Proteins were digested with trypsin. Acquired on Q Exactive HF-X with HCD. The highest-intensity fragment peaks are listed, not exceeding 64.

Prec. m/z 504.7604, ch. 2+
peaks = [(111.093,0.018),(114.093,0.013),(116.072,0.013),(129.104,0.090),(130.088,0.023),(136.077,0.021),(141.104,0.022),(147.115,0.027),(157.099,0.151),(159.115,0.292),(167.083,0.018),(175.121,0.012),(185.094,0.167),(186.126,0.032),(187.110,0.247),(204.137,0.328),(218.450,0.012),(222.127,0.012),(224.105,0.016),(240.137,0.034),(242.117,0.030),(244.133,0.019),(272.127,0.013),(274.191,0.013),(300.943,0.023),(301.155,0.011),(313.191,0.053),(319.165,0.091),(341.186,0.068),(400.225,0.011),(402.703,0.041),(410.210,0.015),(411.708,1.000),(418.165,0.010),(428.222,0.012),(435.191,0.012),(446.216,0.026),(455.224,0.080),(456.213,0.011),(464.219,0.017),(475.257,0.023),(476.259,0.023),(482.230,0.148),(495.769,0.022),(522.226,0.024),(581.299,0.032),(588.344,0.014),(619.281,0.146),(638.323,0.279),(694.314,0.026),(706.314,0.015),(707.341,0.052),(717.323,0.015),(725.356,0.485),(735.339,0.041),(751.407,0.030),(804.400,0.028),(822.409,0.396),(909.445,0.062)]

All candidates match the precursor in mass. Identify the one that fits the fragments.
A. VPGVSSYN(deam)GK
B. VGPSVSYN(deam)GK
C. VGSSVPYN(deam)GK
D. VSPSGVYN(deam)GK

VSPSGVYN(deam)GK, option D.

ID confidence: 99%
Marked peaks: 411.708 = y8++ | 725.356 = y7+ | 822.409 = y8+ | 204.137 = y2+ | 159.115 = a2+ | 638.323 = y6+ | 187.110 = b2+ | 185.094 = int. SP | 157.099 = int. GV | 482.230 = y4+ | 619.281 = int. PSGVYN(deam) | 319.165 = y3+ | 129.104 = y1-H2O+ | 455.224 = y9++ | 341.186 = int. PSGV | 909.445 = y9+ | 707.341 = y7-H2O+ | 402.703 = y8-H2O++ | 186.126 = y2-H2O+ | 581.299 = y5+ | 242.117 = int. PSG | 804.400 = y8-H2O+ | 147.115 = y1+ | 446.216 = y9-H2O++ | 130.088 = y1-NH3+ | 136.077 = imm Y | 244.133 = int. SGV | 167.083 = int. SP-H2O | 464.219 = y4-H2O+ | 224.105 = int. PSG-H2O | 410.210 = b5-H2O+ | 272.127 = int. SPS | 428.222 = b5+ | 435.191 = int. GVYN(deam) | 400.225 = a5+ | 301.155 = y3-H2O+